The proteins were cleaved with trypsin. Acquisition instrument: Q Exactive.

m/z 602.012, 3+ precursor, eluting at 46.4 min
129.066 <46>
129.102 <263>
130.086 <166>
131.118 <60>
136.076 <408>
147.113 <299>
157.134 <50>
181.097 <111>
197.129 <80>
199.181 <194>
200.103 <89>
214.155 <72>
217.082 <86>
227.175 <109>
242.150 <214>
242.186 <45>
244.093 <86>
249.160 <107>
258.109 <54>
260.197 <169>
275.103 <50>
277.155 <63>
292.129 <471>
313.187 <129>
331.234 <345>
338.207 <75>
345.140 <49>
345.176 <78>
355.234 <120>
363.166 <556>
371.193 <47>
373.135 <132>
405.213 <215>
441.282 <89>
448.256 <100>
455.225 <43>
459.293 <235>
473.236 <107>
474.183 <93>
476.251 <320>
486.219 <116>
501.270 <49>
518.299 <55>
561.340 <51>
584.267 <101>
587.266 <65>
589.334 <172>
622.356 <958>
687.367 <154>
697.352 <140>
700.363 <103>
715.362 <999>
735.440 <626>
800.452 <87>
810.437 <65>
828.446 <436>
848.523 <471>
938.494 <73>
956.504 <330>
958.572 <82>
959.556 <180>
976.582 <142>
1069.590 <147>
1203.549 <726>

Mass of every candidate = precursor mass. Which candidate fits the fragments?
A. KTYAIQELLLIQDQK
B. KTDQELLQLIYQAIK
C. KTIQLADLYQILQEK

The answer is B. A count of matched b and y ions gives 1 for A, 14 for B and 1 for C.

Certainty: 99%
Labelled peaks: y1-H2O 129.102 | y1-NH3 130.086 | Y immonium 136.076 | y1 147.113 | internal LL-CO 199.181 | internal QA 200.103 | internal LQ-CO 214.155 | internal TD 217.082 | internal LL 227.175 | internal LQ 242.150 | y2-H2O 242.186 | internal DQ 244.093 | internal IY-CO 249.160 | internal QE 258.109 | y2 260.197 | internal IY 277.155 | internal YQ 292.129 | internal QAI 313.187 | y3 331.234 | internal TDQ 345.140 | b3 345.176 | internal LLQ 355.234 | internal YQA 363.166 | internal QEL 371.193 | internal DQE 373.135 | internal IYQ 405.213 | y4-H2O 441.282 | b4-H2O 455.225 | y4 459.293 | b4 473.236 | internal TDQE 474.183 | internal IYQA 476.251 | internal DQEL 486.219 | internal QLIY 518.299 | b5-H2O 584.267 | y5 622.356 | a6 687.367 | b6-H2O 697.352 | b6 715.362 | y6 735.440 | a7 800.452 | b7-H2O 810.437 | b7 828.446 | y7 848.523 | b8-H2O 938.494 | b8 956.504 | y8-NH3 959.556 | y8 976.582 | b9 1069.590